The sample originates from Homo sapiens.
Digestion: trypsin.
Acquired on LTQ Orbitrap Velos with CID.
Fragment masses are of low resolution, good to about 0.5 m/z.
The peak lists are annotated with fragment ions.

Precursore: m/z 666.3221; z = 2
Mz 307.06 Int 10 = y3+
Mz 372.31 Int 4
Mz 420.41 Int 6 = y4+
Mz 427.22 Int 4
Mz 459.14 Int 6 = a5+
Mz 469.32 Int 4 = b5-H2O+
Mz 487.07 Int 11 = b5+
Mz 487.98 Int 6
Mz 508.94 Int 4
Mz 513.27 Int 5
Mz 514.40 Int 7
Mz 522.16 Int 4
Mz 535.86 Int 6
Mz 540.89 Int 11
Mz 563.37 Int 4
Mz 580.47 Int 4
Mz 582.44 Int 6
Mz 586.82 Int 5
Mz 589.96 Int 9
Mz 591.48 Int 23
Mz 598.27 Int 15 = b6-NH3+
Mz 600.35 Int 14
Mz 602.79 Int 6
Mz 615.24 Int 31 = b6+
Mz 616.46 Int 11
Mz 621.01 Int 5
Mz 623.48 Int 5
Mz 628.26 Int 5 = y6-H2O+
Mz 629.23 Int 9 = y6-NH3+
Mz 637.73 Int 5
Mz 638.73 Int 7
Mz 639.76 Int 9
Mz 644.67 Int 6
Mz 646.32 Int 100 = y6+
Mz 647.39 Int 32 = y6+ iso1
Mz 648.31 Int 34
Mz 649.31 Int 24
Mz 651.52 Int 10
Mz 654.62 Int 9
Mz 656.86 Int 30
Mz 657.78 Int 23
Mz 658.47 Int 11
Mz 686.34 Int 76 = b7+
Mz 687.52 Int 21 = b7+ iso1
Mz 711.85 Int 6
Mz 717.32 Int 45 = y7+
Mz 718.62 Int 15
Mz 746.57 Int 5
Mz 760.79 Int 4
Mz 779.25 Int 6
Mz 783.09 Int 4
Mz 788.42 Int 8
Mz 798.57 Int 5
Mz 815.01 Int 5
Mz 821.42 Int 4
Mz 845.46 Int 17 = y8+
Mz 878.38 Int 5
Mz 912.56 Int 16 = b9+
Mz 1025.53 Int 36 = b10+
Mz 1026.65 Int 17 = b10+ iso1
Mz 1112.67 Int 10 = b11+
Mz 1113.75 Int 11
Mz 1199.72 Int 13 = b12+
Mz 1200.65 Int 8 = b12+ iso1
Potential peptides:
1. DKGSVQAPEISSN 0.99
Modifications: none; Elemental formula: C54H90N16O23; Theoretical neutral mass: 1330.6365 Da; Error: -5.1 ppm; Explained intensity: 55%; Bonds covered: 7 of 12; Protein match: Histone-lysine N-methyltransferase SETD2 (SETD2, Q9BYW2); Residues: 1363-1375; Organism: Homo sapiens; Neutral mass: 1330.630 Da; Specificity: one end was not made by the enzyme; Order not fixed by the main ion series: D1-V5, P8-E9